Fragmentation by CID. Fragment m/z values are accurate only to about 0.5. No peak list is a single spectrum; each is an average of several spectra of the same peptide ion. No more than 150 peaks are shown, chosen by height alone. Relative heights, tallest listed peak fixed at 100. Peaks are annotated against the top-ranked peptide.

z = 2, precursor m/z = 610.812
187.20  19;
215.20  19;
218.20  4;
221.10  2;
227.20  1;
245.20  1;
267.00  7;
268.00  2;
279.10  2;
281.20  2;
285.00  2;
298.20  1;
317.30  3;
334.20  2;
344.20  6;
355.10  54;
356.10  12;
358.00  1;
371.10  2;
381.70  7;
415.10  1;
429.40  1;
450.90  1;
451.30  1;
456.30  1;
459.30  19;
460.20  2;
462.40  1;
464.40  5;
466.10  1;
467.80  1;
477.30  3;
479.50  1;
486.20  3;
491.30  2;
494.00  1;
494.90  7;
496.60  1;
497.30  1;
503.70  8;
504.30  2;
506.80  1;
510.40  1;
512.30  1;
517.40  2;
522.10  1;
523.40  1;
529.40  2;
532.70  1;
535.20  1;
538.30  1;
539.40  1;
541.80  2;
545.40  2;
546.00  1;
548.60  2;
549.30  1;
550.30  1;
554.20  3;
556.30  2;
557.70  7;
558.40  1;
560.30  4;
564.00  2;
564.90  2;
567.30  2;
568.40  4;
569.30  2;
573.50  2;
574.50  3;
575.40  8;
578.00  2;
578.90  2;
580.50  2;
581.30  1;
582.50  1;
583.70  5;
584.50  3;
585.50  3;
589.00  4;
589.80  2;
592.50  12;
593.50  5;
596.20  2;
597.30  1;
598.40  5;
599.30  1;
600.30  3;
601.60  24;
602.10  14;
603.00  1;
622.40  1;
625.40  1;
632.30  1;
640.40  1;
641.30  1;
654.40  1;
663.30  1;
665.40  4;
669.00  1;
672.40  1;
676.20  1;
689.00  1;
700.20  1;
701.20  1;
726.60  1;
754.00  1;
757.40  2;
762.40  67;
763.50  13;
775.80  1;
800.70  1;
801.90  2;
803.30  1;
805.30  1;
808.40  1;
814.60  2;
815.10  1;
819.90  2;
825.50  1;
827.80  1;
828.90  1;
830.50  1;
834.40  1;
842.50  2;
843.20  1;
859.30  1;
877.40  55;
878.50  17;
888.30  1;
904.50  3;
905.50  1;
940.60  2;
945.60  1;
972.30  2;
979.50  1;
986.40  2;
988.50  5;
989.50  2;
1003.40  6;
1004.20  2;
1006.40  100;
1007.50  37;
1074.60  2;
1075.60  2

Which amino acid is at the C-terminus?
K, that is, lysine.

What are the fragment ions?
187.20 a2; 215.20 b2; 218.20 y2; 317.30 y3; 344.20 b3; 459.30 b4; 460.20 b4 isotope; 464.40 y4; 556.30 b5; 601.60 parent-H2O++; 665.40 y6; 757.40 b7; 762.40 y7; 763.50 y7 isotope; 877.40 y8; 878.50 y8 isotope; 904.50 b8; 905.50 b8 isotope; 986.40 b9-NH3; 988.50 y9-H2O; 1003.40 b9; 1006.40 y9; 1007.50 y9 isotope

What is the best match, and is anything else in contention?
TLEDPSNFVAK (prob. 99%)

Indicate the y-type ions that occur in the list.
y2, y3, y4, y6, y7, y8 and y9.

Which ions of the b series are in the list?
b2, b3, b4, b5, b7, b8 and b9.

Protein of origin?
Sphingosine N-acyltransferase lag1 (lag1, P78970), residues 43 to 53.